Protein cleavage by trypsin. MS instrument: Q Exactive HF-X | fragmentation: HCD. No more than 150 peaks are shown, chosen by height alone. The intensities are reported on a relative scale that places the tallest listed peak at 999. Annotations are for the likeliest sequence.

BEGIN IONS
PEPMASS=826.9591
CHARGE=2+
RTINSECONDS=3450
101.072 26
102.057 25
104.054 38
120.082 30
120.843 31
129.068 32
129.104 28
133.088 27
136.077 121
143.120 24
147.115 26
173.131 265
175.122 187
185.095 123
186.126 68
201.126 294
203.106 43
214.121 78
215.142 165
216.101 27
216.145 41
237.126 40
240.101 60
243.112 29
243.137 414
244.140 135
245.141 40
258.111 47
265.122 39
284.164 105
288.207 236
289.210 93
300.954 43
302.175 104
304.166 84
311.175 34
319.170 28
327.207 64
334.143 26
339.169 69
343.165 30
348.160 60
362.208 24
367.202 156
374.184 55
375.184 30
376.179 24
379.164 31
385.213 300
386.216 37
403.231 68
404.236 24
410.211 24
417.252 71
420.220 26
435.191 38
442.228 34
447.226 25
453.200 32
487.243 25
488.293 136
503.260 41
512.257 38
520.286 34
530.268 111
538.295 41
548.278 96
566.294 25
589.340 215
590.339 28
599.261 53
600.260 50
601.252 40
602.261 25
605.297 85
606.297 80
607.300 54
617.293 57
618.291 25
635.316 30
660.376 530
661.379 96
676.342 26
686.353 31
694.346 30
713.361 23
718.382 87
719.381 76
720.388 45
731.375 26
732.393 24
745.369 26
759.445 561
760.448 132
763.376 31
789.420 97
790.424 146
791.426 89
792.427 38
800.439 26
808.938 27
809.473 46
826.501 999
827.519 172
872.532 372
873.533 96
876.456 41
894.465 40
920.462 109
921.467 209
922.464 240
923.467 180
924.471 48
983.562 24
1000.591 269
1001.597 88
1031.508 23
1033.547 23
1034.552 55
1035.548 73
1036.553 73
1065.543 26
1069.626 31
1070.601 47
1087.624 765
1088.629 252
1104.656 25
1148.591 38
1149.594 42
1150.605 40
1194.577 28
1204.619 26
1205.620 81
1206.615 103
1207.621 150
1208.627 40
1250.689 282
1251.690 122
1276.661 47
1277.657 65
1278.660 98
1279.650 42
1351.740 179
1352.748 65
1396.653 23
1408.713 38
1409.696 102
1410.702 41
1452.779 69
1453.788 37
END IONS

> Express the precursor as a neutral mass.
First m/z − 1.00728, then × 2: 1651.904 Da.

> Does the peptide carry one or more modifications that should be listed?
No modification to report.

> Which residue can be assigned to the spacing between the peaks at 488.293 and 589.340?
With a residue mass of 101.048, threonine (T) matches the gap of 101.047.

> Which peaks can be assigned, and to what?
y1 +R at 175.122, y2 +E at 304.166, y3 +I at 417.252, y4 +A at 488.293, y5 +T at 589.340, y6 +A at 660.376, y7 +V at 759.445, y8 +L at 872.532, y9 +Q at 1000.591, y10 +S at 1087.624, y11 +Y at 1250.689, y12 +T at 1351.740, y13 +T at 1452.779, b2 +SL at 201.126, b3 +T at 302.175, b5 +TY at 566.294, b8 +SQL at 894.465, y9-NH3 at 983.562, y10-NH3 at 1070.601, y13-NH3²⁺ at 718.382, b3-H2O at 284.164, b4-H2O at 385.213, b5-H2O at 548.278, b6-H2O at 635.316, b7-H2O at 763.376, b8-H2O at 876.456, b11-NH3 at 1148.591, a2 at 173.131, a5 at 538.295, internal TT-H2O at 185.095, internal TT at 203.106, internal LT at 215.142, internal SQ at 216.101, internal TY-CO at 237.126, internal IE at 243.137, internal TY at 265.122, internal YSQ at 379.164, immonium Q at 101.072, immonium E at 102.057, immonium Y at 136.077, internal LT+i at 216.145, internal IE+i at 244.140, internal IE+2i at 245.141, b4-H2O+i at 386.216, y5+i at 590.339, y6+i at 661.379, y7+i at 760.448, y8+i at 873.533, y9+i at 1001.597, y10+i at 1088.629, b11-NH3+i at 1149.594, b11-NH3+2i at 1150.605, y11+i at 1251.690, y12+i at 1352.748, y13+i at 1453.788

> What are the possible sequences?
- SLTTYSQLVATAIER (very strong)

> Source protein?
Orotate phosphoribosyltransferase (pyrE, A0A9Q3SYP2, Leuconostoc gasicomitatum), residues 173 to 187.

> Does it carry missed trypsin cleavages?
There are none.

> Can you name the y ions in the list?
y1, y2, y3, y4, y5, y6, y7, y8, y9, y10, y11, y12 and y13.